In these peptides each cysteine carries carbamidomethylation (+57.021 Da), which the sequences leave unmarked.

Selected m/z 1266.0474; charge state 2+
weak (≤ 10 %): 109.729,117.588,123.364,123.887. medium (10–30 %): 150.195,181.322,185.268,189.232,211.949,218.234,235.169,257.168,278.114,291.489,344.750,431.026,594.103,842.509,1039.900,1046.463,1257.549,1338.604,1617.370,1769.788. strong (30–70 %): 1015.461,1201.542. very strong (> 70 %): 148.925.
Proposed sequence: YNYAGGHSGTANHWGGAYGGSFGSR
Reliability: 60%
Competing matches: another sequence or form, 40%
Matched peaks: 278.11 [b2]; 1015.46 [y11]; 1201.54 [y12]; 1257.55 [precursor-NH3^2]; 1338.60 [y13]

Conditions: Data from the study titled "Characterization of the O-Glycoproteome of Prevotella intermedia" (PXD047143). The material is from Prevotella intermedia ATCC 25611 = DSM 20706. The sample: strain: ATCC 25611. Peptides were generated by digestion with trypsin. The data come from Orbitrap Fusion Lumos.